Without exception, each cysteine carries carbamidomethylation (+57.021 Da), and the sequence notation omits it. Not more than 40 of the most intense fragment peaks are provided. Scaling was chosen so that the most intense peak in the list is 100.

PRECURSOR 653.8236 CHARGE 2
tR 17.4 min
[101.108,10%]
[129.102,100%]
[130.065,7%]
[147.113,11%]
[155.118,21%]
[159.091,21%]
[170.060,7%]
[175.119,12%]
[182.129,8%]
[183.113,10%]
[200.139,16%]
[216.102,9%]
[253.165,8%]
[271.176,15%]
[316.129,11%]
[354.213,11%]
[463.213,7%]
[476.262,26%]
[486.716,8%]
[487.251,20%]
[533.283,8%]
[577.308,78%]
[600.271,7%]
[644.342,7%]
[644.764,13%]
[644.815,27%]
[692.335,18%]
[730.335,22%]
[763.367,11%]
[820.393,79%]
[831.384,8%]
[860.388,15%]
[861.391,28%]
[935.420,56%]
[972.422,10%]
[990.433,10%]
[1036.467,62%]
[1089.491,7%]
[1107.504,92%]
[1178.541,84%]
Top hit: KAATDGADTPFGR (confident, 99%)
Mods: none; Chemical formula: C55H87N17O20; Calculated monoisotopic mass: 1305.6313 Da; Precursor mass error: +1.0 ppm; Share of listed intensity explained: 69%; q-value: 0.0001; From protein: RelA-associated inhibitor (PPP1R13L, Q8WUF5); Position in protein: 87-99; Measured neutral mass: 1305.633 Da; Residues the ladder does not order: P10-G12
Ions assigned: 101.108 is a1 | 175.119 is y1 | 182.129 is b2-H2O | 183.113 is b2-NH3 | 200.139 is b2 | 253.165 is b3-H2O | 271.176 is b3 | 354.213 is b4-H2O | 476.262 is y4 | 487.251 is b5 | 577.308 is y5 | 644.815 is parent-H2O^2 | 692.335 is y6 | 730.335 is b8 | 763.367 is y7 | 820.393 is y8 | 831.384 is b9 | 935.420 is y9 | 1036.467 is y10 | 1089.491 is y11-H2O | 1107.504 is y11 | 1178.541 is y12

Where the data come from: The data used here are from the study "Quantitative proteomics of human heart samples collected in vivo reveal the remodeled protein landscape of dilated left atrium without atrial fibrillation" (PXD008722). The sample was prepared from Homo sapiens. Sample conditions: material: right atrium biopsy; clinical group: mitral valve regurgitation; fraction: 7. Protease: trypsin. Data were collected with HCD fragmentation on Q Exactive.